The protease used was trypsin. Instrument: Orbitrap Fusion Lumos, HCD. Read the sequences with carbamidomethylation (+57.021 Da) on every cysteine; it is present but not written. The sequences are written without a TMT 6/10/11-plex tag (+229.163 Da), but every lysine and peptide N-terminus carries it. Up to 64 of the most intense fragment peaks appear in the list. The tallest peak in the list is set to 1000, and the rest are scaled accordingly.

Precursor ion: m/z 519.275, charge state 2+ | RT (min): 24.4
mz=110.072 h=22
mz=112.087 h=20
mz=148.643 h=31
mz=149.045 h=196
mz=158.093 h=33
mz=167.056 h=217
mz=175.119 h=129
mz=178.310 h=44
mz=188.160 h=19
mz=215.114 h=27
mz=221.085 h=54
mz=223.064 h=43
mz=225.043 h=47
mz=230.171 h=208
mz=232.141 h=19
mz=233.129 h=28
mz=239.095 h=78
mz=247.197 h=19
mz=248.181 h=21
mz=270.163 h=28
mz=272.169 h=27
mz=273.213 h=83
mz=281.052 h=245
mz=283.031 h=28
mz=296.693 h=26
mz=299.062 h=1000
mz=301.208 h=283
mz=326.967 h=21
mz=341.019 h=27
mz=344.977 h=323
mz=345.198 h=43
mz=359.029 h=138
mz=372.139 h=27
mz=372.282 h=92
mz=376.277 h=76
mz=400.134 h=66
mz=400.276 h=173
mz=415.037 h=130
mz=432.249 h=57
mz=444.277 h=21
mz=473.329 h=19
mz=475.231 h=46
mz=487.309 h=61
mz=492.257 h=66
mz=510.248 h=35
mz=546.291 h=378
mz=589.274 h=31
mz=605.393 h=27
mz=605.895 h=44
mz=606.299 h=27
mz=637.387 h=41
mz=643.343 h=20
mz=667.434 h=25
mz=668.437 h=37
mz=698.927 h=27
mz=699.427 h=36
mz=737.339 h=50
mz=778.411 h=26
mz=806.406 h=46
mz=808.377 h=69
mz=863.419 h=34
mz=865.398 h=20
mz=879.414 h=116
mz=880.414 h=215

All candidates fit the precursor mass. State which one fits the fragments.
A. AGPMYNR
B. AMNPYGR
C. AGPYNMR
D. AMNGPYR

Result: B, AMNPYGR. Per candidate, the matched b and y ions number 4 for A, 10 for B, 4 for C and 8 for D.

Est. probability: 99%
Labelled peaks: 112.087 [immonium R-NH3], 158.093 [y1-NH3], 175.119 [y1], 215.114 [y2-NH3], 230.171 [tag ion], 232.141 [y2], 273.213 [a1], 301.208 [b1], 432.249 [b2], 475.231 [y4-NH3], 492.257 [y4], 546.291 [b3], 589.274 [y5-NH3], 606.299 [y5], 643.343 [b4], 737.339 [y6], 778.411 [a5], 806.406 [b5]